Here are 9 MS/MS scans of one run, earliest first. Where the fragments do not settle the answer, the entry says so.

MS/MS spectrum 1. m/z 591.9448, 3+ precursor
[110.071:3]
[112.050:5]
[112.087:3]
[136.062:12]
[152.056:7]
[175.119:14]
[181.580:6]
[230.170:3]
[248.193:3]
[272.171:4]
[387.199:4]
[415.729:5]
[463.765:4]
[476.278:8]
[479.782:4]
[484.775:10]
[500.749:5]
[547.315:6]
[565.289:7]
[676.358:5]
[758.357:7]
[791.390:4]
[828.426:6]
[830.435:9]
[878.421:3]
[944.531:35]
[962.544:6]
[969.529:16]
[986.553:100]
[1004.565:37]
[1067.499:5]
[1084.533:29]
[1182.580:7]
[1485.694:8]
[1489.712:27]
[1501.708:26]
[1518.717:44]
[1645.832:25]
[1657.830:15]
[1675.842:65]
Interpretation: (tmtpro)-GNAESS(ph)SSNRQPR
Certainty: 25%
Next best: (tmtpro)-GNAESSSS(ph)NRQPR - 25%; (tmtpro)-GNAES(ph)SSSNRQPR - 25%; (tmtpro)-GNAESSS(ph)SNRQPR - 15%
The doubt is over which residue is modified.
Source protein: SPARC-related modular calcium-binding protein 2 (Smoc2, Q8CD91)
Location: 432-444
Explained peaks, taking the likeliest candidate:
[110.071:3] "unknown"
[112.050:5] "unknown"
[112.087:3] "imm(R-NH3)"
[136.062:12] "unknown"
[152.056:7] "unknown"
[175.119:14] "y(1)"
[181.580:6] "unknown"
[230.170:3] "unknown"
[248.193:3] "unknown"
[272.171:4] "y(2)"
[387.199:4] "unknown"
[415.729:5] "unknown"
[463.765:4] "unknown"
[476.278:8] "b(2)"
[479.782:4] "unknown"
[484.775:10] "unknown"
[500.749:5] "y(9)-H3PO4++"
[547.315:6] "b(3)"
[565.289:7] "unknown"
[676.358:5] "b(4)"
[758.357:7] "unknown"
[791.390:4] "unknown"
[828.426:6] "unknown"
[830.435:9] "unknown"
[878.421:3] "unknown"
[944.531:35] "unknown"
[962.544:6] "unknown"
[969.529:16] "unknown"
[986.553:100] "unknown"
[1004.565:37] "unknown"
[1067.499:5] "unknown"
[1084.533:29] "unknown"
[1182.580:7] "unknown"
[1485.694:8] "unknown"
[1489.712:27] "unknown"
[1501.708:26] "unknown"
[1518.717:44] "unknown"
[1645.832:25] "unknown"
[1657.830:15] "unknown"
[1675.842:65] "unknown"

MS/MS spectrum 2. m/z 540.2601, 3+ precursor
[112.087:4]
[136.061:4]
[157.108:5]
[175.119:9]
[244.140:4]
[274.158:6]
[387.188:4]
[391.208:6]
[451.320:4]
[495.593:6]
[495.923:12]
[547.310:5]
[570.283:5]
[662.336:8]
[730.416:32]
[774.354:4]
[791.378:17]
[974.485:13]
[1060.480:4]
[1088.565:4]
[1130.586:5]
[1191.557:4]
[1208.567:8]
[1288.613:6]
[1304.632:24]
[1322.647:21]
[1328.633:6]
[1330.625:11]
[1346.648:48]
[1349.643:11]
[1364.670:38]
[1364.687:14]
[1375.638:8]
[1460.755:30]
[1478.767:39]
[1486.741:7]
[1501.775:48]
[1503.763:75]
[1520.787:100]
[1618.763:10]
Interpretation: (tmtpro)-RGPDEDRFS(ph)R
Certainty: 99%
Monoisotopic mass: 1617.7585 Da
Mass error: -0.0 ppm
Intensity explained: 19%
Cleavages seen: 4 of 9
Source protein: Eukaryotic translation initiation factor 3 subunit A (Eif3a, P23116)
Location: 970-979
Explained peaks:
[112.087:4] "imm(R-NH3)"
[136.061:4] "unknown"
[157.108:5] "y(1)-H2O"
[175.119:9] "y(1)"
[244.140:4] "y(2)-H3PO4"
[274.158:6] "y(4)-H3PO4++"
[387.188:4] "unknown"
[391.208:6] "y(3)-H3PO4"
[451.320:4] "unknown"
[495.593:6] "unknown"
[495.923:12] "unknown"
[547.310:5] "y(4)-H3PO4"
[570.283:5] "unknown"
[662.336:8] "y(5)-H3PO4"
[730.416:32] "b(4)"
[774.354:4] "unknown"
[791.378:17] "y(6)-H3PO4"
[974.485:13] "b(6)"
[1060.480:4] "y(9)-H3PO4"
[1088.565:4] "unknown"
[1130.586:5] "b(7)"
[1191.557:4] "unknown"
[1208.567:8] "unknown"
[1288.613:6] "unknown"
[1304.632:24] "unknown"
[1322.647:21] "unknown"
[1328.633:6] "unknown"
[1330.625:11] "unknown"
[1346.648:48] "unknown"
[1349.643:11] "unknown"
[1364.670:38] "unknown"
[1364.687:14] "unknown"
[1375.638:8] "unknown"
[1460.755:30] "unknown"
[1478.767:39] "unknown"
[1486.741:7] "unknown"
[1501.775:48] "unknown"
[1503.763:75] "unknown"
[1520.787:100] "unknown"
[1618.763:10] "parent"

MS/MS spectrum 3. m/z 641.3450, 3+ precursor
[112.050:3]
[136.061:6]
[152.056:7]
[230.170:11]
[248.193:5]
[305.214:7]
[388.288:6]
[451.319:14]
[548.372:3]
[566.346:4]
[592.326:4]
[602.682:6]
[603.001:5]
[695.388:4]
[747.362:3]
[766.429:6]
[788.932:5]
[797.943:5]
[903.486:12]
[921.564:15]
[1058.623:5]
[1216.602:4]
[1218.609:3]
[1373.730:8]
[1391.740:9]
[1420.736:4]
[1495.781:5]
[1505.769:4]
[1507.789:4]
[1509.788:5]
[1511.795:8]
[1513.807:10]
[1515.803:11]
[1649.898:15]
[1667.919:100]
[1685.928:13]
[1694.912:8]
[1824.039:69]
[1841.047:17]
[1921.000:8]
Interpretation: (tmtpro)-S(ph)K(tmtpro)DHAEDK(tmtpro)
Certainty: 99%
Monoisotopic mass: 1921.0128 Da
Mass error: +0.2 ppm
Intensity explained: 17%
Cleavages seen: 5 of 7
Source protein: Serine/arginine-rich splicing factor 4 (Srsf4, Q8VE97)
Location: 270-277
Explained peaks:
[112.050:3] "unknown"
[136.061:6] "unknown"
[152.056:7] "unknown"
[230.170:11] "unknown"
[248.193:5] "unknown"
[305.214:7] "whole tag"
[388.288:6] "unknown"
[451.319:14] "y(1)"
[548.372:3] "unknown"
[566.346:4] "y(2)"
[592.326:4] "unknown"
[602.682:6] "unknown"
[603.001:5] "unknown"
[695.388:4] "y(3)"
[747.362:3] "unknown"
[766.429:6] "y(4)"
[788.932:5] "unknown"
[797.943:5] "unknown"
[903.486:12] "y(5)"
[921.564:15] "b(3)-H3PO4"
[1058.623:5] "b(4)-H3PO4"
[1216.602:4] "unknown"
[1218.609:3] "unknown"
[1373.730:8] "b(7)-H3PO4"
[1391.740:9] "unknown"
[1420.736:4] "unknown"
[1495.781:5] "unknown"
[1505.769:4] "unknown"
[1507.789:4] "unknown"
[1509.788:5] "unknown"
[1511.795:8] "unknown"
[1513.807:10] "unknown"
[1515.803:11] "unknown"
[1649.898:15] "unknown"
[1667.919:100] "unknown"
[1685.928:13] "unknown"
[1694.912:8] "unknown"
[1824.039:69] "unknown"
[1841.047:17] "unknown"
[1921.000:8] "unknown"

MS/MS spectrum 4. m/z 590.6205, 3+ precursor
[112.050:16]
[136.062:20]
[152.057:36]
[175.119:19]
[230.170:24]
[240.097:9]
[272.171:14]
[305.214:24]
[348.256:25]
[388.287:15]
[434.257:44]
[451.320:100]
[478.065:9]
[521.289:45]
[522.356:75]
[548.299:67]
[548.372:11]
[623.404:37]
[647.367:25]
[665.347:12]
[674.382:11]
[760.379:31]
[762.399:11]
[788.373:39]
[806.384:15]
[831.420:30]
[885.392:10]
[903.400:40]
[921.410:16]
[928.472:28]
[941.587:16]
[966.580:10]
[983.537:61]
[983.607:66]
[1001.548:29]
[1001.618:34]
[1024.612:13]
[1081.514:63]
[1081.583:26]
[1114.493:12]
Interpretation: (tmtpro)-ESS(ph)SEDQTAK(tmtpro)
Certainty: 55%
Next best: (tmtpro)-ESSS(ph)EDQTAK(tmtpro) - 45%
The doubt is over which residue is modified.
Source protein: Protein PRRC2C (Prrc2c, Q3TLH4)
Location: 348-357
Explained peaks, taking the likeliest candidate:
[112.050:16] "unknown"
[136.062:20] "unknown"
[152.057:36] "unknown"
[175.119:19] "unknown"
[230.170:24] "unknown"
[240.097:9] "unknown"
[272.171:14] "unknown"
[305.214:24] "whole tag"
[348.256:25] "unknown"
[388.287:15] "unknown"
[434.257:44] "b(1)"
[451.320:100] "y(1)"
[478.065:9] "unknown"
[521.289:45] "b(2)"
[522.356:75] "y(2)"
[548.299:67] "unknown"
[548.372:11] "unknown"
[623.404:37] "y(3)"
[647.367:25] "unknown"
[665.347:12] "unknown"
[674.382:11] "unknown"
[760.379:31] "unknown"
[762.399:11] "unknown"
[788.373:39] "unknown"
[806.384:15] "b(5)-H3PO4"
[831.420:30] "unknown"
[885.392:10] "unknown"
[903.400:40] "unknown"
[921.410:16] "b(6)-H3PO4"
[928.472:28] "unknown"
[941.587:16] "unknown"
[966.580:10] "unknown"
[983.537:61] "unknown"
[983.607:66] "unknown"
[1001.548:29] "unknown"
[1001.618:34] "unknown"
[1024.612:13] "unknown"
[1081.514:63] "unknown"
[1081.583:26] "unknown"
[1114.493:12] "unknown"

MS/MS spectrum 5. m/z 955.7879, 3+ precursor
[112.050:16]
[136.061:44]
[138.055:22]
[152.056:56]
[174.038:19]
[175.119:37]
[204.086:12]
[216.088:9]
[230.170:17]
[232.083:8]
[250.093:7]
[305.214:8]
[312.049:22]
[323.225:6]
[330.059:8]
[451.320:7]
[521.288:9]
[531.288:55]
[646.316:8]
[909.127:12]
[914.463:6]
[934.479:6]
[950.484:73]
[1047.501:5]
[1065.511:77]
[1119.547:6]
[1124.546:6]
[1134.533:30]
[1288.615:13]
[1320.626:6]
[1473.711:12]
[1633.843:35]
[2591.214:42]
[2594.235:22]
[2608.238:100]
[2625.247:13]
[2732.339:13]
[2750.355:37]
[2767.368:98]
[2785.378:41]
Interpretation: (tmtpro)-TDRGTDDS(ph)PK(tmtpro)NSQEDLQDR
Certainty: 90%
Monoisotopic mass: 2864.3435 Da
Mass error: -0.6 ppm
Intensity explained: 34%
Cleavages seen: 8 of 18
Explained peaks:
[112.050:16] "unknown"
[136.061:44] "unknown"
[138.055:22] "unknown"
[152.056:56] "unknown"
[174.038:19] "unknown"
[175.119:37] "y(1)"
[204.086:12] "unknown"
[216.088:9] "unknown"
[230.170:17] "unknown"
[232.083:8] "unknown"
[250.093:7] "unknown"
[305.214:8] "whole tag"
[312.049:22] "unknown"
[323.225:6] "unknown"
[330.059:8] "unknown"
[451.320:7] "unknown"
[521.288:9] "b(2)"
[531.288:55] "y(4)"
[646.316:8] "y(5)"
[909.127:12] "unknown"
[914.463:6] "unknown"
[934.479:6] "unknown"
[950.484:73] "b(6)"
[1047.501:5] "b(7)-H2O"
[1065.511:77] "b(7)"
[1119.547:6] "unknown"
[1124.546:6] "unknown"
[1134.533:30] "b(8)-H3PO4"
[1288.615:13] "b(17)++"
[1320.626:6] "unknown"
[1473.711:12] "unknown"
[1633.843:35] "y(11)"
[2591.214:42] "unknown"
[2594.235:22] "unknown"
[2608.238:100] "unknown"
[2625.247:13] "unknown"
[2732.339:13] "unknown"
[2750.355:37] "unknown"
[2767.368:98] "unknown"
[2785.378:41] "unknown"

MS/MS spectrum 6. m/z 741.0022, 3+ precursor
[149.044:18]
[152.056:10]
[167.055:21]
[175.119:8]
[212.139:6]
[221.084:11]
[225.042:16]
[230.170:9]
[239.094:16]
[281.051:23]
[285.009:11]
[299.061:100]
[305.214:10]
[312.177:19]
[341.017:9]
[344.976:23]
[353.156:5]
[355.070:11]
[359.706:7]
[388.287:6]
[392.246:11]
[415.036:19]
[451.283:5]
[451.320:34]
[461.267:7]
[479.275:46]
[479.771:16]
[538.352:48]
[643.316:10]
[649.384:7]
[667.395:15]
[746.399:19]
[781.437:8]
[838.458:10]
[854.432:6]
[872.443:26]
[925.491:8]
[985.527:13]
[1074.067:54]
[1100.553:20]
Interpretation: (tmtpro)-SSPS(ph)TGS(ph)LDSGNESK(tmtpro)
Certainty: 55%
Next best: (tmtpro)-SSPST(ph)GS(ph)LDSGNESK(tmtpro) - 25%; (tmtpro)-SS(ph)PSTGS(ph)LDSGNESK(tmtpro) - 10%
The doubt is over which residue is modified.
Source protein: Arf-GAP with coiled-coil, ANK repeat and PH domain-containing protein 2 (Acap2, Q6ZQK5)
Location: 378-392
Explained peaks, taking the likeliest candidate:
[149.044:18] "unknown"
[152.056:10] "unknown"
[167.055:21] "unknown"
[175.119:8] "unknown"
[212.139:6] "unknown"
[221.084:11] "unknown"
[225.042:16] "unknown"
[230.170:9] "unknown"
[239.094:16] "unknown"
[281.051:23] "unknown"
[285.009:11] "unknown"
[299.061:100] "unknown"
[305.214:10] "whole tag"
[312.177:19] "unknown"
[341.017:9] "unknown"
[344.976:23] "unknown"
[353.156:5] "unknown"
[355.070:11] "unknown"
[359.706:7] "unknown"
[388.287:6] "unknown"
[392.246:11] "b(1)"
[415.036:19] "unknown"
[451.283:5] "a(2)"
[451.320:34] "y(1)"
[461.267:7] "b(2)-H2O"
[479.275:46] "b(2)"
[479.771:16] "unknown"
[538.352:48] "y(2)"
[643.316:10] "unknown"
[649.384:7] "y(3)-H2O"
[667.395:15] "y(3)"
[746.399:19] "b(5)-H3PO4"
[781.437:8] "y(4)"
[838.458:10] "y(5)"
[854.432:6] "unknown"
[872.443:26] "unknown"
[925.491:8] "y(6)"
[985.527:13] "unknown"
[1074.067:54] "unknown"
[1100.553:20] "unknown"

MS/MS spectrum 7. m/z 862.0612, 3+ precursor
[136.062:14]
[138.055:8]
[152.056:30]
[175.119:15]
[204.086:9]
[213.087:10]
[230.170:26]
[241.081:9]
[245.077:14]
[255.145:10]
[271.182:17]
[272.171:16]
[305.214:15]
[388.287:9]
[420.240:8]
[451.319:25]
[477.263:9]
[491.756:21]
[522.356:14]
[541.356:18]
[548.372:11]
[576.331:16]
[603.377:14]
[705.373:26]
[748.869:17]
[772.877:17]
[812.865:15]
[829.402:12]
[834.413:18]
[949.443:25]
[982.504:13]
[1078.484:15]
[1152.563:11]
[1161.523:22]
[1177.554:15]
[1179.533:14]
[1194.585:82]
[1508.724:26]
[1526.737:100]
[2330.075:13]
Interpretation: (tmtpro)-GDVEEDETIPDS(ph)EQDIRPR
Certainty: 98%
Monoisotopic mass: 2583.1662 Da
Mass error: -1.7 ppm
Intensity explained: 50%
Cleavages seen: 10 of 18
Source protein: Transportin-1 (Tnpo1, Q8BFY9)
Location: 328-346
Explained peaks:
[136.062:14] "unknown"
[138.055:8] "unknown"
[152.056:30] "unknown"
[175.119:15] "y(1)"
[204.086:9] "unknown"
[213.087:10] "internal PD"
[230.170:26] "unknown"
[241.081:9] "unknown"
[245.077:14] "internal ED"
[255.145:10] "y(2)-NH3"
[271.182:17] "y(4)++"
[272.171:16] "y(2)"
[305.214:15] "whole tag"
[388.287:9] "unknown"
[420.240:8] "unknown"
[451.319:25] "unknown"
[477.263:9] "b(2)"
[491.756:21] "y(8)-H3PO4++"
[522.356:14] "unknown"
[541.356:18] "y(4)"
[548.372:11] "unknown"
[576.331:16] "b(3)"
[603.377:14] "unknown"
[705.373:26] "b(4)"
[748.869:17] "unknown"
[772.877:17] "unknown"
[812.865:15] "unknown"
[829.402:12] "parent-H3PO4+++"
[834.413:18] "b(5)"
[949.443:25] "b(6)"
[982.504:13] "y(8)-H3PO4"
[1078.484:15] "b(7)"
[1152.563:11] "unknown"
[1161.523:22] "b(8)-H2O"
[1177.554:15] "unknown"
[1179.533:14] "b(8)"
[1194.585:82] "y(10)-H3PO4"
[1508.724:26] "unknown"
[1526.737:100] "unknown"
[2330.075:13] "unknown"

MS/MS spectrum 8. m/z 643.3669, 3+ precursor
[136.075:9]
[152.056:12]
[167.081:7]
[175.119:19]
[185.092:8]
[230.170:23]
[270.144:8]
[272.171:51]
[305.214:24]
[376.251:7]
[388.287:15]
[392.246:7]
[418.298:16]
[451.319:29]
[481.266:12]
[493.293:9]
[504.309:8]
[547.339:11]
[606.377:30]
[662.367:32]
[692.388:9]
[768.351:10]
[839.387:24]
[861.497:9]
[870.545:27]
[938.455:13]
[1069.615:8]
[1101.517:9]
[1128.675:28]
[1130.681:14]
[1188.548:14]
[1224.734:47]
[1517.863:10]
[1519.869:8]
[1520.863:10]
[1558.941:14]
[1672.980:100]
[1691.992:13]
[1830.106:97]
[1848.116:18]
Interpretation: (tmtpro)-STLPASVPK(tmtpro)S(ph)PR
Certainty: 99%
Monoisotopic mass: 1927.0789 Da
Mass error: -0.0 ppm
Intensity explained: 29%
Cleavages seen: 6 of 11
Source protein: Bromodomain PHD finger transcription factor (Bptf, A2A654)
Location: 1379-1390
Explained peaks:
[136.075:9] "unknown"
[152.056:12] "unknown"
[167.081:7] "unknown"
[175.119:19] "y(1)"
[185.092:8] "unknown"
[230.170:23] "unknown"
[270.144:8] "unknown"
[272.171:51] "y(2)"
[305.214:24] "whole tag"
[376.251:7] "unknown"
[388.287:15] "unknown"
[392.246:7] "b(1)"
[418.298:16] "unknown"
[451.319:29] "unknown"
[481.266:12] "unknown"
[493.293:9] "b(2)"
[504.309:8] "unknown"
[547.339:11] "unknown"
[606.377:30] "b(3)"
[662.367:32] "unknown"
[692.388:9] "unknown"
[768.351:10] "unknown"
[839.387:24] "unknown"
[861.497:9] "b(6)"
[870.545:27] "y(5)-H3PO4"
[938.455:13] "unknown"
[1069.615:8] "unknown"
[1101.517:9] "unknown"
[1128.675:28] "unknown"
[1130.681:14] "unknown"
[1188.548:14] "unknown"
[1224.734:47] "y(9)-H3PO4"
[1517.863:10] "unknown"
[1519.869:8] "unknown"
[1520.863:10] "unknown"
[1558.941:14] "b(10)-H3PO4"
[1672.980:100] "unknown"
[1691.992:13] "unknown"
[1830.106:97] "unknown"
[1848.116:18] "unknown"

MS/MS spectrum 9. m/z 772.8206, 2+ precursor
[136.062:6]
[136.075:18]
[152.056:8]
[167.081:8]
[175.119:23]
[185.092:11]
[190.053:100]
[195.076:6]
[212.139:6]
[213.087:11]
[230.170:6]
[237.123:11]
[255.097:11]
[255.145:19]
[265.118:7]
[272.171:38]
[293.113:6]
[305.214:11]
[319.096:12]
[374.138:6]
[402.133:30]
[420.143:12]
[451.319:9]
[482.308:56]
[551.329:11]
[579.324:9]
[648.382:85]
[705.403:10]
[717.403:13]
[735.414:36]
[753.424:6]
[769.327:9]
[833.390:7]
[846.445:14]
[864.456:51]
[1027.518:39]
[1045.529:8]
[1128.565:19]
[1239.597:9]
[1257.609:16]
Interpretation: (ac)-M(ox)ETYESPS(ph)PLPR
Certainty: 98%
Monoisotopic mass: 1543.6266 Da
Mass error: +0.0 ppm
Intensity explained: 81%
Cleavages seen: 7 of 11
Source protein: Microprocessor complex subunit DGCR8 (Dgcr8, Q9EQM6)
Location: 1-12
Explained peaks:
[136.062:6] "unknown"
[136.075:18] "imm(Y)"
[152.056:8] "unknown"
[167.081:8] "internal SP-H2O"
[175.119:23] "y(1)"
[185.092:11] "internal SP"
[190.053:100] "b(1)"
[195.076:6] "unknown"
[212.139:6] "unknown"
[213.087:11] "unknown"
[230.170:6] "unknown"
[237.123:11] "internal TY-CO"
[255.097:11] "b(2)-CH4SO"
[255.145:19] "y(2)-NH3"
[265.118:7] "internal TY"
[272.171:38] "y(2)"
[293.113:6] "internal YE"
[305.214:11] "unknown"
[319.096:12] "b(2)"
[374.138:6] "unknown"
[402.133:30] "b(3)-H2O"
[420.143:12] "b(3)"
[451.319:9] "unknown"
[482.308:56] "y(4)"
[551.329:11] "y(5)-H3PO4"
[579.324:9] "unknown"
[648.382:85] "y(6)-H3PO4"
[705.403:10] "unknown"
[717.403:13] "unknown"
[735.414:36] "y(7)-H3PO4"
[753.424:6] "unknown"
[769.327:9] "unknown"
[833.390:7] "y(7)"
[846.445:14] "unknown"
[864.456:51] "y(8)-H3PO4"
[1027.518:39] "y(9)-H3PO4"
[1045.529:8] "unknown"
[1128.565:19] "y(10)-H3PO4"
[1239.597:9] "unknown"
[1257.609:16] "y(11)-H3PO4"

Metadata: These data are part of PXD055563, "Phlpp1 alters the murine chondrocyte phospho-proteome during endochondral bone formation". Source species: Mus musculus. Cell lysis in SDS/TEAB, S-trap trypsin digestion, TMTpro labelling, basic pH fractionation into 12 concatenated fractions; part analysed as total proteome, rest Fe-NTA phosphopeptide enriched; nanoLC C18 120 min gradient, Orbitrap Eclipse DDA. Recorded for this sample: material: chondrocytes; extract: phosphopeptide enriched (Fe-NTA); fraction: 07. Digestion of the proteins employed trypsin.